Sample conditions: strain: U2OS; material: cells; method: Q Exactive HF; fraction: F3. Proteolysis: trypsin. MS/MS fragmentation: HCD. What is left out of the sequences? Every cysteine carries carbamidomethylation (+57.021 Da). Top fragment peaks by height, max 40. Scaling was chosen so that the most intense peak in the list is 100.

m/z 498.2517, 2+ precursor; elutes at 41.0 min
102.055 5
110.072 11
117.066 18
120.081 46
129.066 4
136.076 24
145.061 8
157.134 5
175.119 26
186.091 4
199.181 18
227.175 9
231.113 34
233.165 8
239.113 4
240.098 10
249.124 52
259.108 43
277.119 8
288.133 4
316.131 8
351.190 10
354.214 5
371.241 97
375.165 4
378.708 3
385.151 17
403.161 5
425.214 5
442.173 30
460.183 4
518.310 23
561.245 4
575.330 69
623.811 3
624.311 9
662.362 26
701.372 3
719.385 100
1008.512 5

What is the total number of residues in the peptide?
9 residues long.

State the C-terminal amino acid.
That is arginine (R).

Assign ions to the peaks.
175.119 y1 +R | 371.241 y3 +PV | 518.310 y4 +F | 575.330 y5 +G | 662.362 y6 +S | 719.385 y7 +G | 277.119 b2 +EF | 354.214 y3-NH3 | 701.372 y7-H2O | 351.190 y7-H2O++ | 425.214 y8-NH3++ | 259.108 b2-H2O | 316.131 b3-H2O | 403.161 b4-H2O | 460.183 b5-H2O | 102.055 a1 | 249.124 a2 | 117.066 internal GS-CO | 145.061 internal GS | 120.081 F immonium

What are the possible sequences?
1) EFGSGFPVR - very strong, 99%

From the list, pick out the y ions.
y1, y3, y4, y5, y6 and y7.

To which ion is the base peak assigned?
The peak at m/z 719.385 is the ion y7, which here means the last 7 residues (GSGFPVR), charge 1+.

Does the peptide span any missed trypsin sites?
Count: 0.

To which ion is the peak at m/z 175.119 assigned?
m/z 175.119 represents y1, namely the last residue (R), charge 1+.